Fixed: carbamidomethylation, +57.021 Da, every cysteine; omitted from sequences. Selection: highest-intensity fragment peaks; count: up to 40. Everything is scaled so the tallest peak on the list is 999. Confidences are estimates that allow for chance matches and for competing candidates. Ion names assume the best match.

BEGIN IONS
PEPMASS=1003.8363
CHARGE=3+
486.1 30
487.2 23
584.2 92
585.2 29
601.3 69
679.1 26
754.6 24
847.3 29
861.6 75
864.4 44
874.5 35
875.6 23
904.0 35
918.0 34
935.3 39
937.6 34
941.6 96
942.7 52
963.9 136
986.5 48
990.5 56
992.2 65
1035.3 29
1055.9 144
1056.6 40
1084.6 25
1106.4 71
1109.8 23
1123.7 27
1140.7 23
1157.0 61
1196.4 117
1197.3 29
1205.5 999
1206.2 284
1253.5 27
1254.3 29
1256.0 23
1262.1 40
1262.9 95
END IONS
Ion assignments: 584.2 [b5-NH3]; 585.2 [b5-NH3 iso1]; 601.3 [b5]; 679.1 [y12(2+)]; 861.6 [y15(2+)]; 941.6 [y8]; 942.7 [y8 iso1]; 963.9 [y17(2+)]; 1055.9 [y19(2+)]; 1084.6 [b10]; 1140.7 [y10]; 1196.4 [y22-H2O(2+)]; 1205.5 [y22(2+)]; 1262.1 [y23(2+)]
Candidate: [Gln->pyro-Glu]-QFNNNPTTIAGFHLDTDQAPVLDELKK [0.90]
Modified residues: cyclisation to pyroglutamate on the N-terminus
Error: -0.3 ppm
Bonds covered: 8 of 26
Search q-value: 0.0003
Source protein: Uncharacterized protein (NWMN_1746, A0A0H3KHB9)
Location: 25-51
Taxon: Staphylococcus aureus
Neutral mass: 3008.487 Da
Residues whose order the peaks leave open: Q1-N4, P6-T8, I9-A10, G11-F12, H13-D15, T16-D17, Q18-A19, P20-K27

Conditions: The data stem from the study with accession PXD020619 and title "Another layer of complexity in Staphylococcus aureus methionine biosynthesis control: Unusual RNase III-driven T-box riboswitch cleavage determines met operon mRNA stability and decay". The material is from Staphylococcus aureus subsp. aureus str. Newman. Sample details: strain: Newman; material: cells; medium: chemically defined medium without methionine; treatment: methionine addition after methionine deprivation; dose: 10 mM methionine. Digestion of the proteins employed trypsin. Low-resolution MS/MS; allow 0.5 m/z on fragment masses.